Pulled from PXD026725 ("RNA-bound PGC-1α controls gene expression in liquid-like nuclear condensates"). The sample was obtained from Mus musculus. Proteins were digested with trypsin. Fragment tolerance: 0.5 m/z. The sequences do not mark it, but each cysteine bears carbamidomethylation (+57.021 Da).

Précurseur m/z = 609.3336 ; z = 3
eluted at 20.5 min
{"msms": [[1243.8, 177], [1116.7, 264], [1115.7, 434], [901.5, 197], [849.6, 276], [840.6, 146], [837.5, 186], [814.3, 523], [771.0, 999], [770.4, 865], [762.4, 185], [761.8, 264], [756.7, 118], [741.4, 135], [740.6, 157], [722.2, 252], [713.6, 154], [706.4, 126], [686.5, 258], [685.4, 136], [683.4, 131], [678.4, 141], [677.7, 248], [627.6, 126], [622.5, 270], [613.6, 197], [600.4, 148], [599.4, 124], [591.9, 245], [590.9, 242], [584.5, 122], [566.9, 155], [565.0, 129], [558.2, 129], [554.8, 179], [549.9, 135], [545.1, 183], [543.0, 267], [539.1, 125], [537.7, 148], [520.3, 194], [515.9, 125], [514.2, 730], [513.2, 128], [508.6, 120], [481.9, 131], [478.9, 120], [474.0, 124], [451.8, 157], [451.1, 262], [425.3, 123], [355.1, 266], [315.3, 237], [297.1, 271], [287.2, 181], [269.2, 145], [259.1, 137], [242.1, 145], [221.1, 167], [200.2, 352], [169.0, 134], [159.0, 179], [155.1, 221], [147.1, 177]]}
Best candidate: GAASPAQKGTSNATRIPAK
Estimated probability: 0.99
Close rivals: -
Modifications: none | Error: -0.9 ppm | Explained intensity: 46% | Bonds covered: 12 of 18 | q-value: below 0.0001 | From protein: Microtubule-associated protein tau (Mapt, P10637) | Location: 448-466 | Organism: Mus musculus | Residues the ladder does not order: G1-A2, G9-S11, N12-A13, R15-I16, P17-A18
Peak identities: 147.1 (y1+), 200.2 (b3+), 269.2 (b4-H2O+), 287.2 (b4+), 297.1 (y3-H2O+), 315.3 (y3+), 478.9 (b11++), 481.9 (y14+++), 514.2 (y15+++), 566.9 (y17+++), 584.5 (y5+), 622.5 (y12++), 683.4 (a8+), 685.4 (y6+), 686.5 (y13++), 722.2 (y14++), 756.7 (b16++ or y7+), 770.4 (y15++), 814.3 (y16++), 840.6 (b18++ or y17-H2O++), 849.6 (y17++), 1115.7 (y11+), 1116.7 (y11+ iso1), 1243.8 (y12+)